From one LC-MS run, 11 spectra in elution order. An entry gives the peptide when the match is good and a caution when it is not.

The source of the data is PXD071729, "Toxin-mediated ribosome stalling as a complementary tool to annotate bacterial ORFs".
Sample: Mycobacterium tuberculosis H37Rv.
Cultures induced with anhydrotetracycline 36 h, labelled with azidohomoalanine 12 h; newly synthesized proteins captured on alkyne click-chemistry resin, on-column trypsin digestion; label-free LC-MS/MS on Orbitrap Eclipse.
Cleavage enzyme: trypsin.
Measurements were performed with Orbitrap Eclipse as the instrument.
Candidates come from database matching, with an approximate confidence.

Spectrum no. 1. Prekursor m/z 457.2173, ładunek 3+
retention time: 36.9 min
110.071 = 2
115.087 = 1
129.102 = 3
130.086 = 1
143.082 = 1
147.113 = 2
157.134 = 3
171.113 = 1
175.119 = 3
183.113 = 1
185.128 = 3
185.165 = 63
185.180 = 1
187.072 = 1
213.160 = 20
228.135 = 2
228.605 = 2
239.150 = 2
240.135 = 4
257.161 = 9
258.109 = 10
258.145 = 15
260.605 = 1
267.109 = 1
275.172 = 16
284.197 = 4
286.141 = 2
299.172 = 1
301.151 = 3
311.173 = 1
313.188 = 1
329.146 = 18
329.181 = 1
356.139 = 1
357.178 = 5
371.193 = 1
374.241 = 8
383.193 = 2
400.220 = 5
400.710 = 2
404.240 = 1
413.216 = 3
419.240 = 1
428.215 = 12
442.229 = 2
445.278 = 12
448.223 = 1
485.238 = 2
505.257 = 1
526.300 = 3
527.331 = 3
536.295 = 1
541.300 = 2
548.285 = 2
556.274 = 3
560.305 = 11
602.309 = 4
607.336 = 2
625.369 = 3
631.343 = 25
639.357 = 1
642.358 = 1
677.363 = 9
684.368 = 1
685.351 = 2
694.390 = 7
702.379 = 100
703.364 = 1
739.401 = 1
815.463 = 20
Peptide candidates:
1. HAM[+15.9949]M[+15.9949]QPDAPALR, probability 0.90
Peak annotations:
- y(5), 527.331
- y(1), 175.119
- imm. H, 110.071
- b(3), 356.139
- y(6), 642.358
Probable co-eluting peptide: VLAADAVQK (2+), giving y(1) 147.113, b(2) 213.160, y(2) 275.172, b(3) 284.197, y(3) 374.241, y(4) 445.278, b(6) 541.300, y(5) 560.305, y(6) 631.343, y(7) 702.379, y(8) 815.463

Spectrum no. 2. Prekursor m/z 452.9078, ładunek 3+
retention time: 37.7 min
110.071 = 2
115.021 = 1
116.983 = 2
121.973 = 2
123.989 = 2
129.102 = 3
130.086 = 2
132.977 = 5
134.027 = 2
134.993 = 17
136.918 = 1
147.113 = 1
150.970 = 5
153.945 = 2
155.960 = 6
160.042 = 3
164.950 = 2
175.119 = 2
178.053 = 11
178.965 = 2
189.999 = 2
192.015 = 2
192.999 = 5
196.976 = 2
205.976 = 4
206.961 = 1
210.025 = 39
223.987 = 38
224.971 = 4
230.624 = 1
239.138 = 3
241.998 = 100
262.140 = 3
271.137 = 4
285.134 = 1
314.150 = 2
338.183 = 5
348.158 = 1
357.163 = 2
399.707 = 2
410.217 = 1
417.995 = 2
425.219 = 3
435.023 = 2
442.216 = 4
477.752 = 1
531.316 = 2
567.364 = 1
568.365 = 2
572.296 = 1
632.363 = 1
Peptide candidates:
1. M[+15.9949]RQHSGIGVLDK, probability 0.90
Peak annotations:
- b(8)^2, 442.216
- y(1)-H2O, 129.102
- y(2), 262.140
- b(6)^2, 357.163
- y(5), 531.316
- y(1)-NH3, 130.086
- imm. H, 110.071
- y(1), 147.113
- b(4)^2, 285.134
- b(6)-H2O^2, 348.158

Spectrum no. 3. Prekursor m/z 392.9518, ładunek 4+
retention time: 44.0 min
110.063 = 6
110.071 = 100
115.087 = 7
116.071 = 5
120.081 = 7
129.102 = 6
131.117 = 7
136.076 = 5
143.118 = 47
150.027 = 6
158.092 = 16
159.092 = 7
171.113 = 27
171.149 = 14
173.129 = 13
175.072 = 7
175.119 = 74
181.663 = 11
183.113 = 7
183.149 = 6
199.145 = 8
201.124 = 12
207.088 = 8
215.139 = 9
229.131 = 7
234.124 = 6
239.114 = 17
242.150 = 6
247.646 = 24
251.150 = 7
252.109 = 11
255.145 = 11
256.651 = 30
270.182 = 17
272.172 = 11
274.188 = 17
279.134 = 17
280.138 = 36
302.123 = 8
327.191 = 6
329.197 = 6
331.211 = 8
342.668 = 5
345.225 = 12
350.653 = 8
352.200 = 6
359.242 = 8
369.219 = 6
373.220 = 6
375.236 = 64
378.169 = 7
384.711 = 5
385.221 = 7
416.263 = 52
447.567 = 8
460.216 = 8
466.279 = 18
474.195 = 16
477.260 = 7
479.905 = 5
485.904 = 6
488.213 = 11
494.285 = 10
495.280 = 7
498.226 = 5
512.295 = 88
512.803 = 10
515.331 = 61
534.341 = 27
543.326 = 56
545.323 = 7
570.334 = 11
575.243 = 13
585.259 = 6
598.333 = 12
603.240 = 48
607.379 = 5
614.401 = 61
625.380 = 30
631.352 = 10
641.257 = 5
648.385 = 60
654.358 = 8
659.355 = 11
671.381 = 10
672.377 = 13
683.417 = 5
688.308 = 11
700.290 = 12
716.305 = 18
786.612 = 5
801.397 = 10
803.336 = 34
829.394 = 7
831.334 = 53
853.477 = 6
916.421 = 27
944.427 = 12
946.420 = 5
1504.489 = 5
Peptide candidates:
1. IDSDREPMIHTVR, probability 0.99
Peak annotations:
- imm. H, 110.071
- y(4), 512.295
- y(1), 175.119
- y(3), 375.236
- y(4)^2, 256.651
- y(5), 625.380
- a(8), 916.421
- y(4)-H2O^2, 247.646
- y(2), 274.188
- y(1)-NH3, 158.092
- int. DSDR, 474.195
- b(8), 944.427
- a(2), 201.124
- int. SDRE, 488.213
- y(4)-H2O, 494.285
- y(11)^3, 447.567
- int. IHT, 352.200
- y(7), 853.477
- y(12)^3, 485.904
Probable co-eluting peptide: AVVVAVAR (2+), giving b(2) 171.113, b(3) 270.182, y(3) 345.225, y(4) 416.263, y(5) 515.331, y(6) 614.401

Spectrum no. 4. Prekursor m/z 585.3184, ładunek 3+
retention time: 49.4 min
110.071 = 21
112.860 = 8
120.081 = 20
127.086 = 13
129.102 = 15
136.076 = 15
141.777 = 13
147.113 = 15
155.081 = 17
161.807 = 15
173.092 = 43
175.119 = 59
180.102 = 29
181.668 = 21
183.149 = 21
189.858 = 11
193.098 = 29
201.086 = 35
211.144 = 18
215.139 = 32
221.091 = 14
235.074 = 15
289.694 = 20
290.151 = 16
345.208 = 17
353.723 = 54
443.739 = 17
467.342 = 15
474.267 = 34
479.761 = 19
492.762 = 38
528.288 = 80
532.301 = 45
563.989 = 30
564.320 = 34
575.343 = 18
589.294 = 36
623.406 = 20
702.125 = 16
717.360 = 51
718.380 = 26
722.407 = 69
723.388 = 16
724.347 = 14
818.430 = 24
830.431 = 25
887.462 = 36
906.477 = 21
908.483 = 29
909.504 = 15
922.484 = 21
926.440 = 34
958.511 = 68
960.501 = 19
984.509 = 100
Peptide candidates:
1. RKPIQM[+15.9949]PGLQDVAER, probability 0.99
Peak annotations:
- y(9), 984.509
- y(1), 175.119
- y(6), 717.360
- y(9)^2, 492.762
- y(5), 589.294
- y(8), 887.462
- p-CH4SO^3 M+1, 564.320
- y(4), 474.267
- p-CH4SO^3, 563.989
- y(7), 830.431
- b(5), 623.406

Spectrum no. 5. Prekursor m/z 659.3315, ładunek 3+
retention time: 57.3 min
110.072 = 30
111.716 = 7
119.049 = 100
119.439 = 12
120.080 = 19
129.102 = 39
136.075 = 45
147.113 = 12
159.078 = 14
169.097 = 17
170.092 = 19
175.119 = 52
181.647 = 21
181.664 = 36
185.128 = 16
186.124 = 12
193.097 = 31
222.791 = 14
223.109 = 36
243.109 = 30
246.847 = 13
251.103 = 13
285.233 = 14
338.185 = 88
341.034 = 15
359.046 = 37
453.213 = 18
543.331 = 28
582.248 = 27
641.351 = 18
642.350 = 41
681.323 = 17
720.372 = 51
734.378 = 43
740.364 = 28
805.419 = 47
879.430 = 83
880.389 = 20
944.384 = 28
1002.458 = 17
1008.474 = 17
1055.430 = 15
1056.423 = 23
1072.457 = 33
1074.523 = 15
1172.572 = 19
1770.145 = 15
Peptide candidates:
1. SYTGKPAVVAFDHAYHGR, probability 0.90
Peak annotations:
- y(1), 175.119
- y(13)^2, 720.372
- imm. Y, 136.075
- a(2), 223.109
- imm. H, 110.072
- y(6), 740.364
- y(10), 1172.572
- imm. F, 120.080
- y(8), 1002.458
- b(2), 251.103

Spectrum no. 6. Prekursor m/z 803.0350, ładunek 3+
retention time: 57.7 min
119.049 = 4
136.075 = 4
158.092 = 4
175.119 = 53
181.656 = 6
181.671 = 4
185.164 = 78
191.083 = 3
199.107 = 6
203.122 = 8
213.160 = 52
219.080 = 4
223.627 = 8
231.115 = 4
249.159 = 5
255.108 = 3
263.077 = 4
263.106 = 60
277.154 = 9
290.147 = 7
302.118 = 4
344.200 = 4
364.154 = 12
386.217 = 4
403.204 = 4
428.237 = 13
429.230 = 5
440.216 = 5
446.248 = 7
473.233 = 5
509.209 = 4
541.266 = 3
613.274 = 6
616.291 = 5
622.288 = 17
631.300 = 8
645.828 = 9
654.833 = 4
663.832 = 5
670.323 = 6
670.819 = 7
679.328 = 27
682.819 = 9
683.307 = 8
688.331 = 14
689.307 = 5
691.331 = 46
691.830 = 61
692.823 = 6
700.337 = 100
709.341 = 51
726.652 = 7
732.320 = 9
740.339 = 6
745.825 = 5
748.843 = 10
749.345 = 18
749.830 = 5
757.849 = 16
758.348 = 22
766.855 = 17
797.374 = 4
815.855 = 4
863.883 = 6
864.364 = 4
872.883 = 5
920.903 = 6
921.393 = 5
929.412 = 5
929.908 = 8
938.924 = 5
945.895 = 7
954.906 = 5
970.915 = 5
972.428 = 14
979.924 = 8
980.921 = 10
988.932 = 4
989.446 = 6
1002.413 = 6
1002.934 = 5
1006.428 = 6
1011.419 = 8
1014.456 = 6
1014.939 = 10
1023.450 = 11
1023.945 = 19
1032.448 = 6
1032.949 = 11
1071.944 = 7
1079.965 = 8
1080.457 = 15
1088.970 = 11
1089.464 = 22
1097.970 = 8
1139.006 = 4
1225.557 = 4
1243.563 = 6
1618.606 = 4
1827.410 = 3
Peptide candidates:
1. IVMSTNNDDPAGAC[+57.0215]RPFDRDR, probability 0.90
Peak annotations:
- y(12)-H2O^2, 700.337
- a(2), 185.164
- y(1), 175.119
- b(2), 213.160
- y(12)^2, 709.341
- y(19)-NH3^2, 1089.464
- y(13)-NH3^2, 758.348
- y(18)-NH3^2, 1023.945
- y(13)^2, 766.855
- y(13)-H2O^2, 757.849
- y(3)-H2O, 428.237
- y(19)-H2O^2, 1088.970
- y(18)-H2O^2, 1023.450
- y(18)^2 M+1, 1032.949
- y(19)^3, 732.320
- y(19)^2, 1097.970
- y(17)-H2O^2, 979.924
- y(16)-H2O^2 M+1, 929.908
- int. VM-CO, 203.122
- y(3)^2, 223.627
- y(2), 290.147
- y(3), 446.248
- y(18)^2, 1032.448
- y(15)-NH3^2, 872.883
- y(16)-H2O^2, 929.412
- y(10)-H2O^2, 616.291
- y(14)-NH3^2, 815.855
- int. MS, 219.080
- y(6)^2, 403.204
- b(3), 344.200
- y(17)^2, 988.932
- y(1)-NH3, 158.092
- int. VM, 231.115
- int. MS-CO, 191.083

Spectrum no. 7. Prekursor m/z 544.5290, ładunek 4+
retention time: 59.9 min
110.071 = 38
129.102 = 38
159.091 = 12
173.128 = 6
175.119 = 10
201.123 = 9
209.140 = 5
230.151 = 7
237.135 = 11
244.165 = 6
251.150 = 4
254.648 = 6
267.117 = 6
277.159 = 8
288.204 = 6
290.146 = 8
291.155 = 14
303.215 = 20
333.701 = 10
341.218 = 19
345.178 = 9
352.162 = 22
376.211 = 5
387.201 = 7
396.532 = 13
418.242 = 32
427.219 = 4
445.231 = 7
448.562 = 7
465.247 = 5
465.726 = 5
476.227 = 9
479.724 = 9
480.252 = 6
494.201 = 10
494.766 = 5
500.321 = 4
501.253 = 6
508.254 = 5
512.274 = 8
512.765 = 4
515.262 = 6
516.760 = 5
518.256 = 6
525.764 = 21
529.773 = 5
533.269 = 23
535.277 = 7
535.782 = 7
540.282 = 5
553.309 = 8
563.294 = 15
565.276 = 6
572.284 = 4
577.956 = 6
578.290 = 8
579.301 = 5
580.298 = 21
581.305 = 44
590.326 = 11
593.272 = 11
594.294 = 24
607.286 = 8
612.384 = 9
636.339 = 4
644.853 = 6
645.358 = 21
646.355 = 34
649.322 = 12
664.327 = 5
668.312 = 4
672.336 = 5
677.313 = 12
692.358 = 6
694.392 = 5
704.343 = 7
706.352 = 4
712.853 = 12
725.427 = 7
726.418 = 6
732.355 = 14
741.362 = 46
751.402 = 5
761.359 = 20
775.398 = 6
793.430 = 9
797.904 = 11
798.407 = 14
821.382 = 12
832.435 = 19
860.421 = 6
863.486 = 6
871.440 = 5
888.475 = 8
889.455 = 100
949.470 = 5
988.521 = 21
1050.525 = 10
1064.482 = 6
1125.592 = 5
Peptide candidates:
1. TKDVHIGPSDHVGWLDDRK, probability 0.99
Peak annotations:
- y(7), 889.455
- y(13)^2, 741.362
- b(5), 581.305
- y(1)-H2O, 129.102
- imm. H, 110.071
- y(5), 646.355
- y(3), 418.242
- b(11)^2, 594.294
- y(4), 533.269
- int. DVH, 352.162
- b(10)^2, 525.764
- y(8), 988.521
- y(2), 303.215
- y(6), 832.435
- y(9)^2, 563.294
- y(13)-H2O^2, 732.355
- b(5)^2, 291.155
- y(14)^2 M+1, 798.407
- b(11)^3, 396.532
- y(17)^3, 649.322
- y(12)^2, 712.853
- imm. W, 159.091
- y(14)^2, 797.904
- int. VH, 237.135
- int. PSDHVG, 593.272
- b(10), 1050.525
- b(3), 345.178
- y(15)^3 M+1, 578.290
- a(5), 553.309
- b(2), 230.151
- b(13)^3, 448.562
- y(12)-NH3^2, 704.343
- y(7)^2, 445.231
- y(4)-H2O, 515.262
- y(15)^3, 577.956
- b(7), 751.402
- int. VH-CO, 209.140
- y(11)^2, 664.327
- y(8)^2, 494.766
- y(9), 1125.592
- b(7)^2, 376.211
- b(13)^2, 672.336
- int. DVHI, 465.247
- b(6), 694.392
- y(7)-H2O, 871.440
- b(10)-H2O^2, 516.760
- b(4)-NH3, 427.219
- int. HI, 251.150

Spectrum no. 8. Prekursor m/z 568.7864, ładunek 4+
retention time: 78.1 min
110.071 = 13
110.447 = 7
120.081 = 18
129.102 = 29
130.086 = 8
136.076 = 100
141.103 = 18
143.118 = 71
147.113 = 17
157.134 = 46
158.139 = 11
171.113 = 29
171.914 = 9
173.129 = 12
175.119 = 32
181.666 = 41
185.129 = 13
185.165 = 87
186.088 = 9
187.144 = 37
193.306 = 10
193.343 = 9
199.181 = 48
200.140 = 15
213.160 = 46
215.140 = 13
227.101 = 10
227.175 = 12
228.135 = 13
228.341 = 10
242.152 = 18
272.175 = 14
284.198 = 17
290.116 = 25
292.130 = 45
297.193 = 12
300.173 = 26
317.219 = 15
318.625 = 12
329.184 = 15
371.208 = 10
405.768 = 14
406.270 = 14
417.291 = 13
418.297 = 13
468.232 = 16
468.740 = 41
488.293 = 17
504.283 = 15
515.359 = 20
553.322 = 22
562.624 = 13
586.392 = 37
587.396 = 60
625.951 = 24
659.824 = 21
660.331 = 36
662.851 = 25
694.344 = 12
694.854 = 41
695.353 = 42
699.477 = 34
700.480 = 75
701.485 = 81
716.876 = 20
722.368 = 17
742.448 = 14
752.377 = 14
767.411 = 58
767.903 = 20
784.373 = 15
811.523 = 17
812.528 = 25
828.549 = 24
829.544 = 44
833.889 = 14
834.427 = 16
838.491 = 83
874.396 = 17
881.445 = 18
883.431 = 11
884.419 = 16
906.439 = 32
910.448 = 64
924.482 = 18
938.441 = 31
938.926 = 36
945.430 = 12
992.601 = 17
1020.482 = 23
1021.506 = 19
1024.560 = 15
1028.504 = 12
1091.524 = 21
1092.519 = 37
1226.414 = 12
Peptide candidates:
1. IVALGAEDDPAKFNMAHM[+15.9949]GLR, probability 0.45
2. IVALGAEDDPAKFNM[+15.9949]AHMGLR, probability 0.40
The site of the modification is ambiguous.
Peak annotations under the best match:
- a(2), 185.165
- b(2), 213.160
- y(12)^2 M+1, 695.353
- y(12)^2, 694.854
- y(9), 1092.519
- y(1), 175.119
- y(17)^2, 938.441
- y(12)-CH4SO^2, 662.851
- y(17)^3, 625.951
- y(8)-CH4SO, 881.445
- imm. F, 120.081
- b(3), 284.198
- y(15)^2, 874.396
- b(9), 884.419
- y(13)^2, 752.377
- imm. H, 110.071
- y(8), 945.430
- y(9)-CH4SO, 1028.504
Probable co-eluting peptide: GSYQIAVVGLK (2+), giving y(1) 147.113, y(3) 317.219, y(5) 515.359, y(6) 586.392, y(7) 699.477

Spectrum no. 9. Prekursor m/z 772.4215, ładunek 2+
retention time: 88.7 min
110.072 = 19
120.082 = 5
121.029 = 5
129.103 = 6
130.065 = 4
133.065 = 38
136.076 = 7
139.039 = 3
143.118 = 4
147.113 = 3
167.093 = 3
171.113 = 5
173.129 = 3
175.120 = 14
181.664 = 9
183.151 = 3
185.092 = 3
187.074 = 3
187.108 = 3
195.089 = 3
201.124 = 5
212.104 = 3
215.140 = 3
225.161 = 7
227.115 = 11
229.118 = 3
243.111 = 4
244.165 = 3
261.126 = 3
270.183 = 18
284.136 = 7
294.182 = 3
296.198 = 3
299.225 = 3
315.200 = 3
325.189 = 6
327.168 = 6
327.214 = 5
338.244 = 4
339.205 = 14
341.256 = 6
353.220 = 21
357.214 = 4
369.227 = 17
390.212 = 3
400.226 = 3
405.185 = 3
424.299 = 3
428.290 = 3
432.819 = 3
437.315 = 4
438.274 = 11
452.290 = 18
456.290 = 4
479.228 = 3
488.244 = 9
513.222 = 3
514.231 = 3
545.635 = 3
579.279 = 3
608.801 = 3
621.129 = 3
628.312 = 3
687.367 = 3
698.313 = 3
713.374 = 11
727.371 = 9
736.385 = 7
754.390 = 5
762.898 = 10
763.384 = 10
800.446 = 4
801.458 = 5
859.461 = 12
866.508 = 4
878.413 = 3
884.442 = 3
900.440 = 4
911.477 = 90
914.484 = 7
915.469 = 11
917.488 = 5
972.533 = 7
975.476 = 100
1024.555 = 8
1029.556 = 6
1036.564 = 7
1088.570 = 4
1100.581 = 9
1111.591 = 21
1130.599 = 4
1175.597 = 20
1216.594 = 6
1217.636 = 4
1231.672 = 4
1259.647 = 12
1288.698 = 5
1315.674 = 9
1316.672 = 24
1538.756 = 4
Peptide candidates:
1. LGVVSIPTNM[+15.9949]PMIR, probability 0.65
2. LGVVSIPTNMPM[+15.9949]IR, probability 0.35
The site of the modification is ambiguous.
Peak annotations under the best match:
- y(8), 975.476
- y(8)-CH4SO, 911.477
- y(10)-CH4SO, 1111.591
- y(10), 1175.597
- b(3), 270.183
- y(1), 175.120
- b(5)-H2O, 438.274
- y(8)^2, 488.244
- b(2), 171.113
- y(9), 1088.570
- a(2), 143.118
- b(5), 456.290
- y(7), 878.413
- a(5), 428.290
- y(8)-H2O^2, 479.228
- y(12)^2, 687.367

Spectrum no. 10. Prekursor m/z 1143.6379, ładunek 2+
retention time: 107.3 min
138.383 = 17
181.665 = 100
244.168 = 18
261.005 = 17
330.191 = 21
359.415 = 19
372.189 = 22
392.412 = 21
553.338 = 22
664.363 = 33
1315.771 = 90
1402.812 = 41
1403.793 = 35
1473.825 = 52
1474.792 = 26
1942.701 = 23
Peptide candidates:
1. LSQGVGSAIASPTGLALVATTFPK, probability 0.60
Peak annotations:
- y(13), 1315.771
- y(15), 1473.825
- y(14), 1402.812
- y(6), 664.363
- int. SQGV, 372.189
- int. PTGLAL, 553.338
- y(2), 244.168

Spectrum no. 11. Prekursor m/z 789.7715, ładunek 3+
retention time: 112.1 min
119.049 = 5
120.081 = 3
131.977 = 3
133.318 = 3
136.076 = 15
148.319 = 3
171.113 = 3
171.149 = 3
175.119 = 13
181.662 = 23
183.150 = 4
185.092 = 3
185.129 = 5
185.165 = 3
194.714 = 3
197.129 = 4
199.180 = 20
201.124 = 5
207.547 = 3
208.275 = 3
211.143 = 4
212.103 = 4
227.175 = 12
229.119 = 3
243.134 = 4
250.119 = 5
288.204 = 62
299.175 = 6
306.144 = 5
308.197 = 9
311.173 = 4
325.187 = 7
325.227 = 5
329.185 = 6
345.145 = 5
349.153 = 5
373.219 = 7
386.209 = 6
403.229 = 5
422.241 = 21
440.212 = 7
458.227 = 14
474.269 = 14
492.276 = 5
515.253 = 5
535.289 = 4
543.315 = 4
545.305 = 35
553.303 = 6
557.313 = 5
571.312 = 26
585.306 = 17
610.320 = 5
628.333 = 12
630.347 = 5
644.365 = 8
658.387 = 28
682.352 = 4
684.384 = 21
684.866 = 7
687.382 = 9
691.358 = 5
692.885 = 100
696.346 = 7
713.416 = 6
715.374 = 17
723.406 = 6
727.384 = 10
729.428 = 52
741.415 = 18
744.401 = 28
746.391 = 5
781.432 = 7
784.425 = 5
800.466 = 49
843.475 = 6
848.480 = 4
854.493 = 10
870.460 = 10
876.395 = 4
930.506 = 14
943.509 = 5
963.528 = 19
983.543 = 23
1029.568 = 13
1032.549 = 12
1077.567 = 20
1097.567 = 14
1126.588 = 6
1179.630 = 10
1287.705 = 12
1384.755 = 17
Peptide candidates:
1. IIESGAIGLEPPLNYAALAADIR, probability 0.99
Peak annotations:
- y(13)^2, 692.885
- y(2), 288.204
- y(7), 729.428
- y(8), 800.466
- y(5), 545.305
- y(6), 658.387
- b(6), 571.312
- b(10), 983.543
- b(7), 684.384
- int. PPLN, 422.241
- y(10), 1077.567
- a(2), 199.180
- y(9), 963.528
- b(8), 741.415
- int. PPLNY, 585.306
- y(13), 1384.755
- imm. Y, 136.076
- y(4), 474.269
- y(1), 175.119
- y(12), 1287.705
- b(2), 227.175
- b(9), 854.493
- int. PPL, 308.197
- y(12)^2, 644.365
- int. PLN, 325.187
- b(8)-H2O, 723.406
- a(8), 713.416
- int. SGAI, 329.185
- b(6)-H2O, 553.303
- y(3)-NH3, 386.209
- int. YAA, 306.144
- int. AI, 185.129
- int. NYA, 349.153
- y(3), 403.229
- int. IE, 243.134
- a(6), 543.315
- int. PL-CO, 183.150
- int. PL, 211.143
- y(4)-NH3^2, 229.119
- int. IG, 171.113
Probable co-eluting peptide: NALNTAVIGGVDLVVSVGGTGVTPR (3+), giving y(3) 373.219, y(7) 687.382, y(8) 744.401, y(9) 843.475, y(10) 930.506, y(11) 1029.568